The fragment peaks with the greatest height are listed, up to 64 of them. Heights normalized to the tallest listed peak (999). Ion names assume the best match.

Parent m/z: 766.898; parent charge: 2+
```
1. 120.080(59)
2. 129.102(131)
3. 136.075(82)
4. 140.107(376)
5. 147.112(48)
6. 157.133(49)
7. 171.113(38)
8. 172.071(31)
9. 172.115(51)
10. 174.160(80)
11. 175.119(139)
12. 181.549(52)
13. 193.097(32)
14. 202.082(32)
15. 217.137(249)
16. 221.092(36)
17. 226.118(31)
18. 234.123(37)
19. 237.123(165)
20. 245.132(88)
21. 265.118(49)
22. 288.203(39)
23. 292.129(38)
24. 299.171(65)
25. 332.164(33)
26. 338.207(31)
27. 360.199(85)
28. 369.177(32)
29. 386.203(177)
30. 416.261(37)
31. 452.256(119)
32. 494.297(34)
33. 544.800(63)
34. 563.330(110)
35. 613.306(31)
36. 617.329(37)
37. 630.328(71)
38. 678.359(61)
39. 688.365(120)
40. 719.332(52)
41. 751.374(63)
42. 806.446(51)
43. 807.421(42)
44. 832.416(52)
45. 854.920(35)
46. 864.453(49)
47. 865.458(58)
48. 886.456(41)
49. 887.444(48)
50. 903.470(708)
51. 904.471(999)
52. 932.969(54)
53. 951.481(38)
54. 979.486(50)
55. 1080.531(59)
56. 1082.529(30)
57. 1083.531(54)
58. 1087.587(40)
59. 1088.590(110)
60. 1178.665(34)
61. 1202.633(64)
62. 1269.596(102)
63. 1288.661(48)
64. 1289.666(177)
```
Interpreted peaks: imm(F) at 120.08, y1 at 175.12, a2 at 217.14, b2 at 245.13, y2 at 288.20, b3 at 332.16, internal SNK[+56.0262] at 386.20, y3 at 416.26, y4 at 563.33, b5-NH3 at 613.31, b5 at 630.33, y5 at 678.36, y7 at 903.47, y8 at 1087.59, y10 at 1288.66
Top hit: MLSNK[+56.0262]PQDFQIR
Reliability: 0.90
Not ruled out: n/a
Formula: C67H109N19O20S; Monoisotopic mass: 1531.7817 Da; Matched intensity: 31%; Cleavages seen: 9 of 11; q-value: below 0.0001; Protein: Myoferlin (MYOF, Q9NZM1); Position in protein: 191-202; Species: Homo sapiens; Measured neutral mass: 1531.781 Da

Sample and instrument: Species listed for the study: Escherichia coli and Homo sapiens. Experimental condition: strain: A549; material: cells; treatment: 4% formaldehyde fixation; dose: 1 mM labeling reagent; time: 30 min labeling; medium: Ham's F-12K with 10% FBS. Proteins were proteolysed with trypsin. The spectra come from Orbitrap Eclipse, and fragmentation was by HCD.